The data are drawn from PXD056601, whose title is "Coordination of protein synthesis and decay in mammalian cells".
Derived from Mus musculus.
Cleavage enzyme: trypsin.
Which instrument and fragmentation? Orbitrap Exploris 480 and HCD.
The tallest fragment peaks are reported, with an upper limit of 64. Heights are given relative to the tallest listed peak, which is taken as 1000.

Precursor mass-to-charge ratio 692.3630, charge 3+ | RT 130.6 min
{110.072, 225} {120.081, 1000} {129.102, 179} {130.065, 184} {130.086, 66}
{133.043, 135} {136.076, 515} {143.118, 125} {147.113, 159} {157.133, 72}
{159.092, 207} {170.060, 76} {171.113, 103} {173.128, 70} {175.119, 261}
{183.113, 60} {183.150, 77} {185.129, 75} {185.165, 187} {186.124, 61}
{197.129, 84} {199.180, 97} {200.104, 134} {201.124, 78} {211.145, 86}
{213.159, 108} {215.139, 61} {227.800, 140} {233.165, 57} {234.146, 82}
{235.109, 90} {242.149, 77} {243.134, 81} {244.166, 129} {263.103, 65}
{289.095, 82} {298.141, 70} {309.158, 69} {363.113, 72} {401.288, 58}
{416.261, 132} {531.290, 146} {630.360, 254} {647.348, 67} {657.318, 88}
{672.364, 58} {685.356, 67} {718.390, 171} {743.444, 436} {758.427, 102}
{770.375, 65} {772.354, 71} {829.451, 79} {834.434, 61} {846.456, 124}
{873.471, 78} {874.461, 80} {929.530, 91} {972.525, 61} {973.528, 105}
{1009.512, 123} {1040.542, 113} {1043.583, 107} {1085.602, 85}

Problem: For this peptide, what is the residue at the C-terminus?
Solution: Arginine [R].

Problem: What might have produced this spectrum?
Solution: AQESQIDFLNSVIVDLQR (99%)

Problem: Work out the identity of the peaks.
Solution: 175.12 (y1), 416.26 (y3), 531.29 (y4), 630.36 (y5), 743.44 (y6), 929.53 (y8), 1043.58 (y9), 200.10 (b2), 657.32 (b6), 772.35 (b7), 120.08 (immonium F)
Another precursor seems to contribute: VIAVDQSEILYQAMDIIR [z=3] - 213.16 (b2), 401.29 (y3), 718.39 (y6), 846.46 (y7), 1009.51 (y8)